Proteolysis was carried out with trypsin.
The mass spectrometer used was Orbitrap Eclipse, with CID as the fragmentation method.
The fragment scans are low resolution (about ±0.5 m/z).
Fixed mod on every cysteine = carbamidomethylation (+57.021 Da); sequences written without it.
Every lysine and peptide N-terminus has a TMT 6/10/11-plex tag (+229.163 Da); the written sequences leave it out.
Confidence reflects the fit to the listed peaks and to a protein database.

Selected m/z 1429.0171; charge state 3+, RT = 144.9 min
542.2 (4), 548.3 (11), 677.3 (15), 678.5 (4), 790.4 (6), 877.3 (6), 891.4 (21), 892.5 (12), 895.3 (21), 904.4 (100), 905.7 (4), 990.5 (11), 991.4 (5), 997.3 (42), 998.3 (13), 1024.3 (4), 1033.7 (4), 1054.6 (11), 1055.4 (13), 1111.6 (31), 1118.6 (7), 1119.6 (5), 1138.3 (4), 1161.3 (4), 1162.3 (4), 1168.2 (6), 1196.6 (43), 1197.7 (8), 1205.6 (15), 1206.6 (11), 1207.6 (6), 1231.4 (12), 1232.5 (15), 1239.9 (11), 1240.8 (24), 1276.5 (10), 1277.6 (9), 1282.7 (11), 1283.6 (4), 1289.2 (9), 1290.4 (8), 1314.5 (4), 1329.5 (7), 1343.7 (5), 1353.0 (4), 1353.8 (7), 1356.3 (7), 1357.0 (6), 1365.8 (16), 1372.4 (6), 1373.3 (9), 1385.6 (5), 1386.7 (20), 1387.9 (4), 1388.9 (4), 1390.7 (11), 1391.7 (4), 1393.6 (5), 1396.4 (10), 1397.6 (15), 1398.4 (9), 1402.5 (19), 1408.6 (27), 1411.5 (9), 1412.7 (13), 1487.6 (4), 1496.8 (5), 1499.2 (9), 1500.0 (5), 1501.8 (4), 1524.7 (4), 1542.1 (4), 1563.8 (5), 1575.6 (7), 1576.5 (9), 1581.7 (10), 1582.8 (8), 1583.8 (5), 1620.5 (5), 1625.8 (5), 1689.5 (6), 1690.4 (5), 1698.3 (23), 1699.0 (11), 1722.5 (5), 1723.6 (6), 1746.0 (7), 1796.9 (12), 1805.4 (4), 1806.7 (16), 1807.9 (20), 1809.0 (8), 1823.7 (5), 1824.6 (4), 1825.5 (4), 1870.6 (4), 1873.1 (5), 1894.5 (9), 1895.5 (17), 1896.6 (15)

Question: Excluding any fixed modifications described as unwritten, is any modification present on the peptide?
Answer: Yes - oxidation on M13.

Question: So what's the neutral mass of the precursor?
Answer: The m/z less the proton mass (1.00728), all multiplied by 3, is 4284.029 Da.

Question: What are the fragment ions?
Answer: 548.3 -> y3 +GDK; 677.3 -> y4 +E; 790.4 -> y5 +L; 891.4 -> y6 +T; 990.5 -> y7 +V; 1118.6 -> y8 +Q; 1205.6 -> y9 +S; 1276.5 -> y10 +A; 1524.7 -> y12 +TF; 1581.7 -> y13 +G; 904.4 -> y15²⁺ +PQ; 997.3 -> y16²⁺ +W; 1054.6 -> y17²⁺ +D; 1196.6 -> y20²⁺ +GLL; 1282.7 -> y22²⁺ +TA; 1499.2 -> y26²⁺; 542.2 -> b3 +QAI; 1161.3 -> b8; 1390.7 -> b10 +QT; 1575.6 -> b12 +GQ; 1722.5 -> b13 +M[Oxidation]; 1823.7 -> b14 +T; 1239.9 -> b20²⁺; 1698.3 -> b29²⁺; 1563.8 -> y13-H2O; 1806.7 -> y15 or b14-NH3; 892.5 -> y6 13C; 991.4 -> y7 13C; 1119.6 -> y8 13C; 1206.6 -> y9 13C; 1277.6 -> y10 13C; 1391.7 -> b10 13C; 1582.8 -> y13 13C; 1723.6 -> b13 13C; 1824.6 -> b14 13C

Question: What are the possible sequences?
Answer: QAIDDDCNQTGQM[Oxidation]TAGLLDWPQGTFASQVTLEGDK [0.99]

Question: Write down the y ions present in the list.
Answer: y3, y4, y5, y6, y7, y8, y9, y10, y12, y13, y15, y16, y17, y20, y22 and y26.